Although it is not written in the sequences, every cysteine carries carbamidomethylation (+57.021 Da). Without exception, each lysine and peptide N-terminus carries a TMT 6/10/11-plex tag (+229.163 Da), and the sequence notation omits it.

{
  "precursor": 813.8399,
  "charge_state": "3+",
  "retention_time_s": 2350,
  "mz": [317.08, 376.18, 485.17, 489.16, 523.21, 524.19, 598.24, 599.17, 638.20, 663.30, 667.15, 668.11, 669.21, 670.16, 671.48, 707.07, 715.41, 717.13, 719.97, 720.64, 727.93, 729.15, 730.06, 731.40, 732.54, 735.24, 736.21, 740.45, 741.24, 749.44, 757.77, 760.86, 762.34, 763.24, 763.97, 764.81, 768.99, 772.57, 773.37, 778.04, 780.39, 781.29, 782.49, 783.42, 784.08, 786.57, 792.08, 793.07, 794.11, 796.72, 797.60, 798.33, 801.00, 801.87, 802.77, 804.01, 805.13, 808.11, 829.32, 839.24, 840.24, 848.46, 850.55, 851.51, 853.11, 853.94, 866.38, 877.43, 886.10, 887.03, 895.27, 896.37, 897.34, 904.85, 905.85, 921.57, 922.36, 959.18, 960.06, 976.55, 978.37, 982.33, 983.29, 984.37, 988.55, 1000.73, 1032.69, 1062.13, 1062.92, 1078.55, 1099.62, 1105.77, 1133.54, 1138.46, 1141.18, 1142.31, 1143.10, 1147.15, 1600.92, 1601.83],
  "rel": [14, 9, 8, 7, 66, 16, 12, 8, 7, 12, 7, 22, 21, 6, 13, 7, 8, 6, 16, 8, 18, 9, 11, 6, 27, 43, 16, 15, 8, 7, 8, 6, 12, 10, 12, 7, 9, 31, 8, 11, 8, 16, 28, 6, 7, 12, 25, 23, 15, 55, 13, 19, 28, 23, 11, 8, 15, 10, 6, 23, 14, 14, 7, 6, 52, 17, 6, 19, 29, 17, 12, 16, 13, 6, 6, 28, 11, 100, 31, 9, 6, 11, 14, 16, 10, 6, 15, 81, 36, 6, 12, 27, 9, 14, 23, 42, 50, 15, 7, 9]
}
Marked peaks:
317.08,b1
376.18,y1
485.17,b3
523.21,y2
524.19,y2 isotope
598.24,b4
638.20,y3
717.13,y4-H2O
732.54,b11(2+)
735.24,y4
736.21,y4 isotope
740.45,b6
772.57,y9(2+)
796.72,b12(2+)
801.00,y10(2+)
839.24,b7
840.24,b7 isotope
848.46,y5
850.55,y11(2+)
853.11,b13(2+)
886.10,y12(2+)
896.37,b8
921.57,y13(2+)
959.18,b15(2+)
976.55,y6
978.37,y14(2+)
1032.69,b16(2+)
1062.13,y16(2+)
1600.92,y10
Peptide candidates: {"SPAIAAVGPIKQLPDFK": 0.99}
Monoisotopic mass: 2438.4870 Da | Precursor error: +4.5 ppm | Matched intensity: 44% | Backbone bonds with an ion: 13 of 16 | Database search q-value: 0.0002 | Protein match: Mitochondrial-processing peptidase subunit beta (PMPCB, O75439) | Residues: 462-478 | Order taken from the database: P2-A3, P9-K11

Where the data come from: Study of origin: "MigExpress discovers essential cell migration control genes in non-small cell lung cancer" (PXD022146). Material from Homo sapiens was analysed. Sample conditions: material: cultured cells (cell lysate); medium: RPMI with 10% FBS. Enzymatic digestion was performed using trypsin. Mass spectrometer: Orbitrap Fusion Lumos. Fragmentation method: CID. The fragment scans are low resolution (about ±0.5 m/z).